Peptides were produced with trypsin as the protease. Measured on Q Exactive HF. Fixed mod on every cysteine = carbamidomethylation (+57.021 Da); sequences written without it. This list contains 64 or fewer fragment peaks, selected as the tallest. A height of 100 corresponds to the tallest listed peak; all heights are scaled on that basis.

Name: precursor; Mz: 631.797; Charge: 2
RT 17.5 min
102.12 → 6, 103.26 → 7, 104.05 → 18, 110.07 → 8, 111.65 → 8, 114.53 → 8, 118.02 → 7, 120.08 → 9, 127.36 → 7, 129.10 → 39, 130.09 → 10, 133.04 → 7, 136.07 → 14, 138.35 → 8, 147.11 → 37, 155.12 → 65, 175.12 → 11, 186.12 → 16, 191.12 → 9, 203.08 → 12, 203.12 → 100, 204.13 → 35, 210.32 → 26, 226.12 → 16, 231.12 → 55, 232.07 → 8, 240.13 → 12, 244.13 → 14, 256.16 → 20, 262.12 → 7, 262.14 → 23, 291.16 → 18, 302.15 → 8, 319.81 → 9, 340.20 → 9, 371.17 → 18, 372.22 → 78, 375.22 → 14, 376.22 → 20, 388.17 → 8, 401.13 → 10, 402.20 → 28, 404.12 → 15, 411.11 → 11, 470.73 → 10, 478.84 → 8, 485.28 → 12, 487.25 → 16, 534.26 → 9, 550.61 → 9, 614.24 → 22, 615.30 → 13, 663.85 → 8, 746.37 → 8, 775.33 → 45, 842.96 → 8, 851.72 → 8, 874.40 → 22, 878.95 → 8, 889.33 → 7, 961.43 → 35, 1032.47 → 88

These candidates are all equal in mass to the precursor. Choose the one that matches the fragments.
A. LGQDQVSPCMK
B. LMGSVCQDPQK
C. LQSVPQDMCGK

B
Matches among the b and y ions: 1 for A, 9 for B and 2 for C.

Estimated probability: 99%
Peak identities:
372.22,y(3)
775.33,y(6)
129.10,y(1)-H2O
147.11,y(1)
961.43,y(8)
874.40,y(7)
104.05,imm(M)
371.17,b(4)-H2O
226.12,internal GSV-H2O
487.25,y(4)
404.12,internal CQD
244.13,internal GSV
615.30,y(5)
130.09,y(1)-NH3
302.15,b(3)
388.17,y(6)++
133.04,imm(C(cam))